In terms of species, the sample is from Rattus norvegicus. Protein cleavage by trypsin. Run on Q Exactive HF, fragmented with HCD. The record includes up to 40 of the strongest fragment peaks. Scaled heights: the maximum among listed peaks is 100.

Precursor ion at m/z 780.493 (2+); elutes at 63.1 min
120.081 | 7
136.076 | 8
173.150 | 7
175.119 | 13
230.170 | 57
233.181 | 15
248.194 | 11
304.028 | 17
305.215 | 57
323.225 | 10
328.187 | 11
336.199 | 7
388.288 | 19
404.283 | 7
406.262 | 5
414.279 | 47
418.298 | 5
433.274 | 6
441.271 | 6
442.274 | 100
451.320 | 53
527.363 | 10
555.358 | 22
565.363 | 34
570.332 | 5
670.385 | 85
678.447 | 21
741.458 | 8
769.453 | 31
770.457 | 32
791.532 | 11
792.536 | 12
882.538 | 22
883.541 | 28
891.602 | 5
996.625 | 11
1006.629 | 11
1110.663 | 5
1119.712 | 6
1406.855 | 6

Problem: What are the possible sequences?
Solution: [+304.2071]-HIDVLINK[+304.2071] (prob. 0.99)

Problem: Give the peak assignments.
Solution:
* 305.215 = whole tag
* 328.187 = int IDV
* 414.279 = a1
* 441.271 = int IDVL
* 442.274 = b1
* 451.320 = y1
* 527.363 = a2
* 555.358 = b2
* 565.363 = y2
* 670.385 = b3
* 678.447 = y3
* 741.458 = a4
* 769.453 = b4
* 791.532 = y4
* 882.538 = b5

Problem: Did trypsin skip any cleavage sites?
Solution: None were missed.

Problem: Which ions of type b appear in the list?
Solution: b1, b2, b3, b4 and b5.